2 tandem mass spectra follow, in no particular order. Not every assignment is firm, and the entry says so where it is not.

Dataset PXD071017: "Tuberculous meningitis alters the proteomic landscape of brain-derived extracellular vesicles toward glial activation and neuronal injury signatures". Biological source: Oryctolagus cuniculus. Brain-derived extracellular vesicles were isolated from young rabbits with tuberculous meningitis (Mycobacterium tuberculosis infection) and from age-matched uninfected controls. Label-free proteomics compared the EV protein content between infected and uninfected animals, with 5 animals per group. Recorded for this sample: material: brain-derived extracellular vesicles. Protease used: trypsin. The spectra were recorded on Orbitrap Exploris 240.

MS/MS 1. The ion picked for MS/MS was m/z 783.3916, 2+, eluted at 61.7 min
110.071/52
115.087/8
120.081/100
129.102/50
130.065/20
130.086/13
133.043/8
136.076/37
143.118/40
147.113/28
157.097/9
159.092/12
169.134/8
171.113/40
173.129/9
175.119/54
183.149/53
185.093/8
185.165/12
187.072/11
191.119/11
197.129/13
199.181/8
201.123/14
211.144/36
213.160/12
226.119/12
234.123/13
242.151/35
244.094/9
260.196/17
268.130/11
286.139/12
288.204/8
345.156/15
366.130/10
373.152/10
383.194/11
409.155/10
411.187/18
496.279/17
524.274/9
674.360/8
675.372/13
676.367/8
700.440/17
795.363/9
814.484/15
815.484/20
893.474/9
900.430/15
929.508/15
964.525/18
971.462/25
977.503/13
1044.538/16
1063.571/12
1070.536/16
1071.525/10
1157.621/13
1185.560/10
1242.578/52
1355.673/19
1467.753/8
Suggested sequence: NFM(+15.99)LDN(+0.98)NGELLIR
How sure: favoured, 80%
Also possible: NFM(+15.99)LDNN(+0.98)GELLIR [outside chance, 10%]
The fragments leave the site open.
Peak identities, taking the likeliest candidate:
120.081 imm(F)
175.119 y1
234.123 a2
288.204 y2
345.156 b3-64
409.155 b3
700.440 y6
814.484 y7
929.508 y8
1044.538 y9
1157.621 y10

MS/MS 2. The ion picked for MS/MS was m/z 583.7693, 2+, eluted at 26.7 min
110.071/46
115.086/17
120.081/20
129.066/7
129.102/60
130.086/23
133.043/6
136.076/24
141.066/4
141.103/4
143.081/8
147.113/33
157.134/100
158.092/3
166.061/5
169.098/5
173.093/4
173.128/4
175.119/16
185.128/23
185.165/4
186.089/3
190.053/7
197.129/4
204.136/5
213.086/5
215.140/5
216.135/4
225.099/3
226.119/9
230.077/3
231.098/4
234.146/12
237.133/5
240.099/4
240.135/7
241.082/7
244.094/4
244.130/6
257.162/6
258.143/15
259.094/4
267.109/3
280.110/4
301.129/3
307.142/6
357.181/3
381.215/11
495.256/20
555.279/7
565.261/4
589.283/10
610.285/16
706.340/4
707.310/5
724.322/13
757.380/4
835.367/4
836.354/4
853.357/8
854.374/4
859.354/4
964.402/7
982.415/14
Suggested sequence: ALEENN(+0.98)NFSK
How sure: uncertain, 50%
Also possible: AIEENN(+0.98)NFSK [uncertain, 50%]
These differ only by I and L, which have the same mass.
Peak identities, taking the likeliest candidate:
120.081 imm(F)
129.102 y1-18
130.086 y1-17
147.113 y1
157.134 a2
185.128 b2
216.135 y2-18
230.077 int NN(+0.98)
231.098 int EE-28
234.146 y2
241.082 int EE-18
244.094 int EN
259.094 int EE
381.215 y3
495.256 y4
610.285 y5
707.310 y6-17
724.322 y6
835.367 y7-18
836.354 y7-17
853.357 y7
964.402 y8-18
982.415 y8